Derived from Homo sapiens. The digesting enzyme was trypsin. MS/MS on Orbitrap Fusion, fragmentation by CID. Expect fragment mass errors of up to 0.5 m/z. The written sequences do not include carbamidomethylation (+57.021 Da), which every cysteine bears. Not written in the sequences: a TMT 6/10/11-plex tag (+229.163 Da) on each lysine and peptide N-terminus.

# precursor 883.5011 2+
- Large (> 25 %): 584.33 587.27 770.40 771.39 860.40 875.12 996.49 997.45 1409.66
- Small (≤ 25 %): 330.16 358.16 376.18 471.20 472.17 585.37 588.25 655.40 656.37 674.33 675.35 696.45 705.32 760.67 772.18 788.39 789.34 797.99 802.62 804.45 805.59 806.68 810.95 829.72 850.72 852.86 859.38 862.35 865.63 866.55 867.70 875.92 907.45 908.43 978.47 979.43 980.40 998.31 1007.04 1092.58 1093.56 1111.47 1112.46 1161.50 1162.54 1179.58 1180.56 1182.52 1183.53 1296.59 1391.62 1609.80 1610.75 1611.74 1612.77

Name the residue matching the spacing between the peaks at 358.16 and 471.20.
A gap of 113.04 fits leucine or isoleucine (L/I), residue mass 113.08.

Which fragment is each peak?
376.18  y1
587.27  y3
674.33  y4
788.39  y5
859.38  y6
996.49  y7
1111.47  y8
1182.52  y9
705.32  y11 2+
358.16  b1
471.20  b2
584.33  b3
655.40  b4
770.40  b5
907.45  b6
978.47  b7
1092.58  b8
1179.58  b9
656.37  y4-H2O
979.43  y7-NH3
1093.56  y8-H2O
1391.62  y11-NH3
1161.50  b9-H2O
1162.54  b9-NH3
330.16  a1
585.37  b3 13C
588.25  y3 13C
980.40  y7-NH3 13C

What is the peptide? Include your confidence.
QLLADHANSPNK, probability 99%

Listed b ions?
b1, b2, b3, b4, b5, b6, b7, b8 and b9.